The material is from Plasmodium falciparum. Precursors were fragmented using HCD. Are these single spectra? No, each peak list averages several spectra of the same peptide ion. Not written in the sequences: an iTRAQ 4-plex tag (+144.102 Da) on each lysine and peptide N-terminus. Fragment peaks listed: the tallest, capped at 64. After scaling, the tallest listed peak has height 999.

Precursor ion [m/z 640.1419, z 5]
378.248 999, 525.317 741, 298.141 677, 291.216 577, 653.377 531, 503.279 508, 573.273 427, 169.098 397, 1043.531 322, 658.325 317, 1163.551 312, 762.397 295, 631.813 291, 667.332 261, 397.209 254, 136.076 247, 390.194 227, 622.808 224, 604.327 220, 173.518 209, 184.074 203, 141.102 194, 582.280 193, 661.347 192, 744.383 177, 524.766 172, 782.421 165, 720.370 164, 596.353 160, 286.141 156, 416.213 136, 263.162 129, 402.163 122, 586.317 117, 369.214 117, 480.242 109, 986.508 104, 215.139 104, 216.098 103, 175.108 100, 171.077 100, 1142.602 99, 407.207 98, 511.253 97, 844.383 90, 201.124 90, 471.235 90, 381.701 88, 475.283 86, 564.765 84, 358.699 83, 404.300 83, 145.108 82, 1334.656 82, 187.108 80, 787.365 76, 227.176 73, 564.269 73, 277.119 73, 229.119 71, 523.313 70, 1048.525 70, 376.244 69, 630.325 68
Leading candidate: NMITGTSQADVALLVVPAEVGGFEGAFSK
Assignment confidence: 0.99
Modifications: only the fixed ones
Formula: C137[13C]6H230N34[15N]2O44S
Matched intensity: 67%
Backbone bonds with an ion: 17 of 28
Peak assignments: 141.102 internal-PA-CO, 145.108 intact tag, 169.098 internal-PA, 201.124 internal-EV-CO, 215.139 internal-IT, 216.098 internal-SQ, 227.176 internal-LL, 229.119 internal-EV, 263.162 y3++, 277.119 internal-FE, 286.141 internal-ADV, 291.216 y1, 298.141 internal-PAE, 378.248 y2, 390.194 b2, 397.209 internal-VPAE, 402.163 internal-SQAD, 475.283 a3, 503.279 b3, 511.253 internal-PAEVGG, 525.317 y3, 586.317 b4-H2O, 596.353 y4, 604.327 b4, 653.377 y5, 661.347 b5, 720.370 y13++, 744.383 b6-H2O, 762.397 b6, 782.421 y6, 986.508 y8, 1043.531 y9, 1048.525 b9, 1142.602 y10, 1163.551 b10